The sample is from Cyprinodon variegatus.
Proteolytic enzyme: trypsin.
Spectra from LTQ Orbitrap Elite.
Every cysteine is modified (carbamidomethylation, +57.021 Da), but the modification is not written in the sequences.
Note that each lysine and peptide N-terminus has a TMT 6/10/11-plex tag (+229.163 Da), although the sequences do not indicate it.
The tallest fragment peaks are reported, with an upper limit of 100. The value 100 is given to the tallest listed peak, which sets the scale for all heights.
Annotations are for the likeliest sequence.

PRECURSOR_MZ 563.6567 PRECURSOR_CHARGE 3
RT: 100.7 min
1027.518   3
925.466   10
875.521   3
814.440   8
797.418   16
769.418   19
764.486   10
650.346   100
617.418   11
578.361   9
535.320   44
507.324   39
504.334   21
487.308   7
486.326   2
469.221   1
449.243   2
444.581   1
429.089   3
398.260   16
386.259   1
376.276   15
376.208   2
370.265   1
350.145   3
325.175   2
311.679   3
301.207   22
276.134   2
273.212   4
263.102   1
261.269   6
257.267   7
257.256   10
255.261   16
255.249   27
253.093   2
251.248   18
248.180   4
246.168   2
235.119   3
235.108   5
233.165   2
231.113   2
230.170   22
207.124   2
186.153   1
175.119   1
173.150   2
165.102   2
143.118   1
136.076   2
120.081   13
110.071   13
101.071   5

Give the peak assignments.
101.071  immonium Q
110.071  immonium H
120.081  immonium F
207.124  internal PH-CO
230.170  whole tag
235.108  internal DF-CO
235.119  internal PH
253.093  internal HD
263.102  internal DF
273.212  a_1
276.134  internal FQ
301.207  b_1
350.145  internal PHD
370.265  a_2
376.276  y_1
398.260  b_2
486.326  y_2-H2O
487.308  y_2-NH3
504.334  y_2
507.324  a_3
535.320  b_3
617.418  y_3
650.346  b_4
764.486  y_4
769.418  a_5
797.418  b_5
875.521  y_5-NH3
925.466  b_6

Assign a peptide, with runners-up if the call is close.
APHDFQFIQK
P(correct): 99%
Other contenders: none in contention